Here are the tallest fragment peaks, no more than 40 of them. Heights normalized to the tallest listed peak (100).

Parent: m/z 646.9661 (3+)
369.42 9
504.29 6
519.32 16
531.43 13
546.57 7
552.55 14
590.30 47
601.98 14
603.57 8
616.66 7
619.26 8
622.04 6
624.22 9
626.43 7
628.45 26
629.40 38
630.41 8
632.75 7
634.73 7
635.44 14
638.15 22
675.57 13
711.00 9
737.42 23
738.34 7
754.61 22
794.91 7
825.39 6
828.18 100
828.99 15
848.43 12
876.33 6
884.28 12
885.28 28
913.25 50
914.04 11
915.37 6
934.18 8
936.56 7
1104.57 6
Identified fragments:
519.32 y(4)
590.30 y(5)
737.42 y(6)
369.42 y(6)^2
848.43 y(15)^2
552.55 b(10)^2
601.98 b(11)^2
675.57 b(12)^2
711.00 b(13)^2
825.39 b(15)^2
915.37 b(8)-18
738.34 y(6) M+1
Candidates, best first:
#1 ENGFEQVELGVFADNDR: probable
PTMs: none
Chemical formula: C83H123N23O31
Theoretical neutral mass: 1937.8755 Da
Bonds covered: 6 of 16
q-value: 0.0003
Protein's organism: Butyrivibrio fibrisolvens
Measured neutral mass: 1937.876 Da
Order taken from the database: E1-N2, G3-G10, D14-N15, D16-R17

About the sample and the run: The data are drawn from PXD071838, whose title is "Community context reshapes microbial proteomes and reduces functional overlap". Digested with trypsin. Fragmentation method: CID. Expect fragment mass errors of up to 0.5 m/z.